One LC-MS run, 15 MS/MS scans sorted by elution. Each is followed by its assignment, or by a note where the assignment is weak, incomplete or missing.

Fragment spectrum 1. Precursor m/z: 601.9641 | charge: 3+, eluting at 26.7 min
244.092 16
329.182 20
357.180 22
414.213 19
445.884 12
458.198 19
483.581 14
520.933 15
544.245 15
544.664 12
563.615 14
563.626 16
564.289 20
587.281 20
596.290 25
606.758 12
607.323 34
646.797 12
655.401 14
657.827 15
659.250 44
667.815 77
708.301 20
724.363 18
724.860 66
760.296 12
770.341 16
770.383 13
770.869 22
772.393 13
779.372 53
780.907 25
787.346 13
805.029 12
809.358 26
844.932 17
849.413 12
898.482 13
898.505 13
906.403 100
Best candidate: N(deam)GAIIHYKPTEESDTK 0.99
Monoisotopic mass: 1802.8687 Da
Precursor mass error: +1.0 ppm
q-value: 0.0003
Protein match: Uncharacterized protein (EDS130_LOCUS34166, A0A813ZUP5)
Residues the ladder does not order: G2-A3, E11-K16
What each peak is: 906.403 is y_8; 667.815 is y_11²⁺; 659.250 is internal-PTEESD; 607.323 is b_6; 809.358 is y_7; 596.290 is precursor-NH3³⁺; 780.907 is y_13²⁺; 357.180 is b_4; 329.182 is a_4; 708.301 is y_6; 414.213 is internal-IHY; 724.363 is y_12²⁺; 844.932 is y_15²⁺; 244.092 is b_3; 563.626 is y_15³⁺; 770.341 is b_14-NH3²⁺; 898.482 is b_8; 770.383 is b_7; 772.393 is y_13-NH3²⁺

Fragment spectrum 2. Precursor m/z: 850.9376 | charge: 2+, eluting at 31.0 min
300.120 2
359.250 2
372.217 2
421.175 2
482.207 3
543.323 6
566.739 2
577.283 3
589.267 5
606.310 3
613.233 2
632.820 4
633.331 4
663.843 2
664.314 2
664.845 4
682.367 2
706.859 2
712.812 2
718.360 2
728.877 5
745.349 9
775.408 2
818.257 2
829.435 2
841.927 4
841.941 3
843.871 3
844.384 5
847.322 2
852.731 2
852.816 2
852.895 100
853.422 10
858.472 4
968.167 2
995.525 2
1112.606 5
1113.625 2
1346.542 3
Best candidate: MLGATDPAK(cam)SEPGTIR 0.35
What each peak is: 543.323 is y_5; 589.267 is b_6; 1112.606 is y_10; 728.877 is y_14²⁺; 664.845 is y_12²⁺; 841.927 is precursor-H2O²⁺

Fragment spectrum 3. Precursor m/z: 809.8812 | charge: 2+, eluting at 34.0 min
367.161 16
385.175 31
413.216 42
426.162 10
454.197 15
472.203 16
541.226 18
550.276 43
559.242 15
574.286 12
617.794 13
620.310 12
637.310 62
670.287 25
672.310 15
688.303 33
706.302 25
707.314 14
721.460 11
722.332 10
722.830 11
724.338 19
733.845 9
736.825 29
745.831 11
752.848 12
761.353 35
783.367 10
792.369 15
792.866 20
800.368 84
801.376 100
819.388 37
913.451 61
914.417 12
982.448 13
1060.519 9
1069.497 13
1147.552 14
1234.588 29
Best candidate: PGTESSFLYSHHEK 0.99
Monoisotopic mass: 1617.7423 Da
Precursor mass error: +3.4 ppm
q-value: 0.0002
Peptide ends: one end was not made by the enzyme
Residues the ladder does not order: G2-E4
What each peak is: 801.376 is precursor-NH3²⁺; 800.368 is y_6; 637.310 is y_5; 913.451 is y_7; 550.276 is y_4; 413.216 is y_3; 819.388 is b_8; 761.353 is y_13²⁺; 688.303 is b_7-H2O; 385.175 is b_4; 1234.588 is y_10; 736.825 is b_13²⁺; 706.302 is b_7; 724.338 is y_12-NH3²⁺; 541.226 is b_6-H2O; 367.161 is b_4-H2O; 472.203 is b_5; 454.197 is b_5-H2O; 559.242 is b_6; 672.310 is b_12²⁺; 1147.552 is y_9; 617.794 is y_10²⁺; 1069.497 is b_10; 982.448 is b_9; 752.848 is y_13-NH3²⁺; 574.286 is y_9²⁺; 1060.519 is y_8

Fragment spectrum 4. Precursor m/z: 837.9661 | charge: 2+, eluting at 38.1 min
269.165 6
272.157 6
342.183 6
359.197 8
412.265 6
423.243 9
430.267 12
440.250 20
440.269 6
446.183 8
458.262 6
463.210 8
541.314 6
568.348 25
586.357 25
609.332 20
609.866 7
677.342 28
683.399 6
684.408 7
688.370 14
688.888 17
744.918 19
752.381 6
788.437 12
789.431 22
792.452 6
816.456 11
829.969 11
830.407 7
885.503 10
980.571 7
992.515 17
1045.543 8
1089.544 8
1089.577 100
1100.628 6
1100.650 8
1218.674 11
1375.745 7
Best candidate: VSLGTKPTTLTVC(pam)QR 0.70
What each peak is: 1089.577 is y_9; 677.342 is y_5; 568.348 is b_6-H2O; 586.357 is b_6; 440.250 is b_5-H2O; 609.332 is y_10²⁺; 744.918 is y_13²⁺; 992.515 is y_8; 688.370 is y_12²⁺; 788.437 is y_14²⁺; 430.267 is a_5; 885.503 is b_9; 1375.745 is y_12; 980.571 is b_10-H2O; 458.262 is b_5; 541.314 is b_11-H2O²⁺; 683.399 is b_7

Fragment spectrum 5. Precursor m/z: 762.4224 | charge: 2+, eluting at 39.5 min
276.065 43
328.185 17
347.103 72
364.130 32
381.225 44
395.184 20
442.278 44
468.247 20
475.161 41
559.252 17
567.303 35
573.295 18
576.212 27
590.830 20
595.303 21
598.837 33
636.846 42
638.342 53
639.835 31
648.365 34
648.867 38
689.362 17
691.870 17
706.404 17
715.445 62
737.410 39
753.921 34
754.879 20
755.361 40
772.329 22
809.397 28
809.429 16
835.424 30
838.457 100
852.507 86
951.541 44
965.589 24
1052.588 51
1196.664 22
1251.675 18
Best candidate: DLVAC(cam)IHGLK(cam)NVK 0.70
What each peak is: 852.507 is y_7; 715.445 is y_6; 648.867 is y_11²⁺ 13C; 648.365 is y_11²⁺; 753.921 is precursor-NH3²⁺; 598.837 is y_10²⁺; 639.835 is b_11²⁺; 809.397 is b_7; 965.589 is y_8; 1196.664 is y_10; 328.185 is b_3; 559.252 is b_5; 689.362 is b_12²⁺

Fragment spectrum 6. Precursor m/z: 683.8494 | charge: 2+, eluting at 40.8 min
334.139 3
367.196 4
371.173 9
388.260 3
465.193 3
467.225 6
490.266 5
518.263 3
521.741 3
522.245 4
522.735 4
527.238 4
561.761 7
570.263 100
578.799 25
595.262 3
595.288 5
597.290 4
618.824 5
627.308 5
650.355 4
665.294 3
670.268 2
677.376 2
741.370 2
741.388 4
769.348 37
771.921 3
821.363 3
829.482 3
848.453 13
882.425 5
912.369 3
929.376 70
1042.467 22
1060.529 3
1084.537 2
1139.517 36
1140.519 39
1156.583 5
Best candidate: LIPLC(cam)SSQYER with an M+1 precursor 0.99
Monoisotopic mass: 1364.6758 Da
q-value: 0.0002
Residues the ladder does not order: Y9-R11
What each peak is: 570.263 is y_9²⁺; 929.376 is y_7; 1140.519 is y_9 13C; 769.348 is y_6; 1139.517 is y_9; 1042.467 is y_8; 371.173 is internal-PLC(cam); 467.225 is y_3; 595.288 is y_4; 522.245 is y_8²⁺ 13C; 521.741 is y_8²⁺; 465.193 is y_7²⁺; 665.294 is y_5-NH3

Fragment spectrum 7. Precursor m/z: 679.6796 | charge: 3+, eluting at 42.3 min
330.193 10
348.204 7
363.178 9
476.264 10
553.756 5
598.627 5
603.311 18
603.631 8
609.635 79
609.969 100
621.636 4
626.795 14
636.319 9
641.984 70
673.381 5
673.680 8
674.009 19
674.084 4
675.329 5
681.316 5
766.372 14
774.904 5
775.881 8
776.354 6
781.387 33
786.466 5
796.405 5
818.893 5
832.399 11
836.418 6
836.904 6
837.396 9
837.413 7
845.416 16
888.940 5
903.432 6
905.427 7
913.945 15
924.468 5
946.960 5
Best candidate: unidentified

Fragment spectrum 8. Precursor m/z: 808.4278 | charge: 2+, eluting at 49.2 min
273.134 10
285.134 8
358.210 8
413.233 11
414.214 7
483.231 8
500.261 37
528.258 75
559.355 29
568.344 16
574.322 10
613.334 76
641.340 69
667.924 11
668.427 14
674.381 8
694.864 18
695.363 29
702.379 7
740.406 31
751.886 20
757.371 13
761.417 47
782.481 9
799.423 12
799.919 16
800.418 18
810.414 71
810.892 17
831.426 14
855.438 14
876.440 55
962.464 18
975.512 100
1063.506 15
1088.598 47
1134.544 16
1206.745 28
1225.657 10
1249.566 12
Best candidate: unassigned

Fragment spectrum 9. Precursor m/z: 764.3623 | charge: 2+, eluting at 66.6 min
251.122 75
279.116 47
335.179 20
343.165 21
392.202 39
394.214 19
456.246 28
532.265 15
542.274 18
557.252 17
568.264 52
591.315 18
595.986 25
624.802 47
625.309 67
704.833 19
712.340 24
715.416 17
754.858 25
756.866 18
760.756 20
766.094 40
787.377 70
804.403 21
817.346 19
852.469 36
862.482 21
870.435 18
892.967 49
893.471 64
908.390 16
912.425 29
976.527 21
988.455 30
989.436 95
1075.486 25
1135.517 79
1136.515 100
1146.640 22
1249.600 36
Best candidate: MFLFSDGQAN(-nh3)VGMK 0.25 or MFLFSDGQ(-nh3)ANVGMK 0.15
Too few site-determining ions to place the modification firmly.
What each peak is (first sequence): 1136.515 is y_11; 989.436 is y_10; 251.122 is a_2; 787.377 is y_8; 625.309 is y_12²⁺; 279.116 is b_2; 392.202 is b_3; 1249.600 is y_12; 335.179 is y_3; 908.390 is b_8-H2O

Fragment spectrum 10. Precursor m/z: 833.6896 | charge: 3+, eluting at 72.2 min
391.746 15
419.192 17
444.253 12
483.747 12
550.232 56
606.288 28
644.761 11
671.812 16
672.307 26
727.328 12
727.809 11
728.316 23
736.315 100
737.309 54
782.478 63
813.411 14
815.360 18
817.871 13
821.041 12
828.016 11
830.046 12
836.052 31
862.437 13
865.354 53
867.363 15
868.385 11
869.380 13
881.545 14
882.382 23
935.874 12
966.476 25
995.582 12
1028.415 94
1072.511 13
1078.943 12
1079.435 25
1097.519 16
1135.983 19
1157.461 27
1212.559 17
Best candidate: TGAITWHAGAMNMQ(deam)YEWMDER 0.95
Monoisotopic mass: 2498.0453 Da
Precursor mass error: +0.7 ppm
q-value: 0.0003
Residues the ladder does not order: T1-I4, W6-A10, D19-R21
What each peak is: 736.315 is y_5; 1028.415 is y_7; 550.232 is y_4; 865.354 is y_6; 606.288 is b_12²⁺; 1157.461 is y_8; 1079.435 is y_17²⁺ 13C; 966.476 is b_10; 882.382 is b_16²⁺; 419.192 is y_3; 1097.519 is b_11; 671.812 is b_13²⁺; 817.871 is b_15²⁺; 444.253 is b_5; 1078.943 is y_17²⁺; 483.747 is b_10²⁺; 727.328 is b_14-H2O²⁺; 644.761 is y_9²⁺; 727.809 is b_14-NH3²⁺; 828.016 is precursor-NH3³⁺

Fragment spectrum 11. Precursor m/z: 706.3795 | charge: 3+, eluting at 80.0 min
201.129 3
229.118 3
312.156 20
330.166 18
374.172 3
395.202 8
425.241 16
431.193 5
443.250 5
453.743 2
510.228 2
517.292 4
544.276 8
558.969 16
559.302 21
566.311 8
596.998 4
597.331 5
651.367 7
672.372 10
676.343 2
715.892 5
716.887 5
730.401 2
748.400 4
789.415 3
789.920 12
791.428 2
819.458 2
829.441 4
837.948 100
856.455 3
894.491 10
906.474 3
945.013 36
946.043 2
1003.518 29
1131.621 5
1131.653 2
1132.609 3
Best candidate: DITIPFE(me)GVKPSPIVDGYR 0.50
What each peak is: 837.948 is y_15²⁺; 945.013 is y_17²⁺; 1003.518 is y_9; 312.156 is b_3-H2O; 330.166 is b_3; 425.241 is b_4-H2O; 672.372 is internal-PFE(me)GVK; 894.491 is y_16²⁺; 395.202 is y_3; 566.311 is y_10²⁺; 544.276 is internal-PFE(me)GV; 443.250 is b_4; 1131.621 is y_10; 597.331 is b_11-H2O²⁺; 715.892 is y_13²⁺; 829.441 is y_15-NH3²⁺; 789.415 is y_14²⁺; 906.474 is y_8; 229.118 is b_2; 510.228 is y_4; 453.743 is y_8²⁺

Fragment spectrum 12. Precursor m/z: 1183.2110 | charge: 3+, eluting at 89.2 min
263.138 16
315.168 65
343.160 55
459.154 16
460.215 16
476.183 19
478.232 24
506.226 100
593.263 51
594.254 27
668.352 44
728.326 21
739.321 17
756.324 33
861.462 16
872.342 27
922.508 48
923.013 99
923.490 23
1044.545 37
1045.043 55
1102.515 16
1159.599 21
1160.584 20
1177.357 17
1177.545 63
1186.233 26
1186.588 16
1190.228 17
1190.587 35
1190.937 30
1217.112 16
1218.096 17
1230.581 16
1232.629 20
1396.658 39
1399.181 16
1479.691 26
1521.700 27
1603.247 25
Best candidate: unassigned

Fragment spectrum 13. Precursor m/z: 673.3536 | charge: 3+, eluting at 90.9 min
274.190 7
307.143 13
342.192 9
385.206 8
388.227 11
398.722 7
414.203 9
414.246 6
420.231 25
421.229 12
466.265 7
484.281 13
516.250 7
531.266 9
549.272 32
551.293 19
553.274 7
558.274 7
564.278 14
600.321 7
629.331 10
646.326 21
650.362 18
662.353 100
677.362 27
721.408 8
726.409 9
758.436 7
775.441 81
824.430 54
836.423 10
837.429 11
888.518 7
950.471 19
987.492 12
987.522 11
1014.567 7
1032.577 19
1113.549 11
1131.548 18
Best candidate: EAIAVLEPMLNDAVNYVR with an M+1 precursor 0.99
Monoisotopic mass: 2016.0350 Da
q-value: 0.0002
Residues the ladder does not order: E1-A4, L6-E7, P8-L10, N15-Y16, V17-R18
What each peak is: 420.231 is y_3-NH3; 646.326 is y_11²⁺; 950.471 is y_8; 551.293 is y_4; 650.362 is y_5; 484.281 is b_5; 837.429 is y_7 13C; 836.423 is y_7; 726.409 is b_7; 721.408 is y_6; 385.206 is b_4; 274.190 is y_2; 466.265 is b_5-H2O

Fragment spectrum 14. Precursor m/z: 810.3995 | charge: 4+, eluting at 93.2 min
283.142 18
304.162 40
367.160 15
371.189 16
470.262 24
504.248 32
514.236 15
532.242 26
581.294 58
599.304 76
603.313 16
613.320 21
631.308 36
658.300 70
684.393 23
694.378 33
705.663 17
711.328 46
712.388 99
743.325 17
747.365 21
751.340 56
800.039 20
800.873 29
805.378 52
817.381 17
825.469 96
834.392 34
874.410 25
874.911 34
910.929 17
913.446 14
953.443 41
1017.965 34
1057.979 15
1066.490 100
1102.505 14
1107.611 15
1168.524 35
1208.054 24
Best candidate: ELVHEILPNASESAFVWFGNYSAEKDER with an M+1 precursor 0.85
Monoisotopic mass: 3236.5415 Da
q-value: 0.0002
Residues the ladder does not order: E1-S11, S13-A14, G19-Y21, A23-D26, E27-R28
What each peak is: 658.300 is y_11²⁺; 751.340 is y_12²⁺; 953.443 is y_16²⁺; 304.162 is y_2; 1168.524 is y_10; 874.911 is y_14²⁺ 13C; 1017.965 is y_17²⁺; 834.392 is y_7; 800.873 is y_13²⁺; 874.410 is y_14²⁺; 747.365 is y_6; 283.142 is internal-PNA

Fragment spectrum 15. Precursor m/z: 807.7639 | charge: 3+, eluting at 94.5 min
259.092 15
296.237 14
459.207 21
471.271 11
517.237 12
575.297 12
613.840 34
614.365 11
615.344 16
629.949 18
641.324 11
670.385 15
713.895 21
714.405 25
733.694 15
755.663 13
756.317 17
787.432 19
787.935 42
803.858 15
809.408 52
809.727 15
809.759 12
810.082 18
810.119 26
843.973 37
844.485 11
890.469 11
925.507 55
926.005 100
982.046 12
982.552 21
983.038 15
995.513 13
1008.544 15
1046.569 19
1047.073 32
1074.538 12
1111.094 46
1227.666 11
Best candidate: SLEEIYLFSLPIK(cam)EADIIDR 0.30
What each peak is: 926.005 is y_15²⁺ 13C; 925.507 is y_15²⁺; 1111.094 is y_18²⁺; 843.973 is y_14²⁺; 613.840 is y_10²⁺; 1047.073 is y_17²⁺ 13C; 982.552 is y_16²⁺ 13C; 459.207 is b_4; 713.895 is y_12²⁺; 787.432 is y_13²⁺; 1046.569 is y_17²⁺; 670.385 is y_11²⁺; 995.513 is b_8; 982.046 is y_16²⁺

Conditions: The sample is from Adineta vaga. Protease: trypsin. Run on timsTOF Pro.